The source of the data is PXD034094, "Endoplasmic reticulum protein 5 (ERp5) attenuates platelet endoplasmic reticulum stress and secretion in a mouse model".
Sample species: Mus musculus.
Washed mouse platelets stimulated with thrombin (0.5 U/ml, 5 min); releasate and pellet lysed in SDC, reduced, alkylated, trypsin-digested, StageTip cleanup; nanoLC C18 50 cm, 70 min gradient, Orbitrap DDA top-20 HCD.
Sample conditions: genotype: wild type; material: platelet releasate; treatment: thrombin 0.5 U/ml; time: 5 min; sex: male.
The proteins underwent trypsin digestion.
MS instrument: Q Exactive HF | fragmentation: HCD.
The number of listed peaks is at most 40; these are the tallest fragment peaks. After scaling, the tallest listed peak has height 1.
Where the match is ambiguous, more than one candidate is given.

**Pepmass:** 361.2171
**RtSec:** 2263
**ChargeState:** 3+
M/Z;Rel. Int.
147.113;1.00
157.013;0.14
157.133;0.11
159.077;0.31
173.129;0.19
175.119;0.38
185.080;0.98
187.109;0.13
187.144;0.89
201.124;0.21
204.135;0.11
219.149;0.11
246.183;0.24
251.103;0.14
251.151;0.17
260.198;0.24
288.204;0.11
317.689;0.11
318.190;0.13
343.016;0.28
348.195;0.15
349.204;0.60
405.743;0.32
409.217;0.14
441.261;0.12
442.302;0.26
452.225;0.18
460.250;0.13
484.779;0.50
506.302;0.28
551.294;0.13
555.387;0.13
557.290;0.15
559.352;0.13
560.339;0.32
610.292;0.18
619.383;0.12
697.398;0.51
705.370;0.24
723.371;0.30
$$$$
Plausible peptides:
* LSALHNSLVK | very strong, 99%
Modifications: none; Elemental formula: C48H84N14O14; Calculated mass: 1080.6291 Da; Mass error: +0.3 ppm; Explained intensity: 49%; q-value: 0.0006; Source protein: von Willebrand factor (Vwf, Q8CIZ8); Position in protein: 448-457; Order taken from the database: N6-S7
Peak identities:
147.113,y1 +K
246.183,y2 +V
560.339,y5 +NSL
697.398,y6 +H
349.204,y6(2+)
405.743,y7(2+) +L
441.261,y8(2+) +A
484.779,y9(2+) +S
201.124,b2 +LS
723.371,b7
705.370,b7-18
173.129,a2
159.077,SA internal
251.151,LH internal
409.217,SALH internal
452.225,LHNS internal